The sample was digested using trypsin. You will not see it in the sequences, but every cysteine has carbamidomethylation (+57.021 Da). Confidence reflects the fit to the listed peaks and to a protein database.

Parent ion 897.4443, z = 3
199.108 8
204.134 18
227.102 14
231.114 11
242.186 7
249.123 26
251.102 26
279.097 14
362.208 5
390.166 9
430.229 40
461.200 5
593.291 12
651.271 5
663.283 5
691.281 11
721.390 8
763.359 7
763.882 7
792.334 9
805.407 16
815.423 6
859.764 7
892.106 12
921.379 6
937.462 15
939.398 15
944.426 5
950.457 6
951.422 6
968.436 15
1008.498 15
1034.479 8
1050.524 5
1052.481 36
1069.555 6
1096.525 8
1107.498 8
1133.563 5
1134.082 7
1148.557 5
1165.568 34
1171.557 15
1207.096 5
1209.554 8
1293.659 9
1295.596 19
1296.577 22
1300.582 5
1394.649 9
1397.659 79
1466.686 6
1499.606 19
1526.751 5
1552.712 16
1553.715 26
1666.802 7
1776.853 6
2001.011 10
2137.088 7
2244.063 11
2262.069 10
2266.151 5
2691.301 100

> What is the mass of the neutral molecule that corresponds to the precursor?
Applying (m/z − 1.00728) × 3 yields 2689.311 Da.

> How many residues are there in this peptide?
It has 23 residues.

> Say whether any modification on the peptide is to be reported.
No modifications to list.

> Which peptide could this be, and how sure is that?
DYFGAHTFLIKPEYASEKYPEGK
Est. probability: 0.99

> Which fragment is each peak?
199.108 → internal PE-28
204.134 → y2
227.102 → internal PE
231.114 → internal TF-18
242.186 → internal IK
249.123 → internal TF
251.102 → a2
279.097 → b2
362.208 → internal TFL
390.166 → internal PEY
430.229 → y4
461.200 → b8-18(2+)
593.291 → y5
663.283 → a6
691.281 → b6
721.390 → y6
792.334 → b7
921.379 → b8-18
937.462 → y8
939.398 → b8
1008.498 → y9
1034.479 → b9-18
1052.481 → b9
1165.568 → b10
1171.557 → y10
1293.659 → b11
1397.659 → y12
2137.088 → y18
2244.063 → b19-17

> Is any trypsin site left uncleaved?
1; cleavage was missed after K18.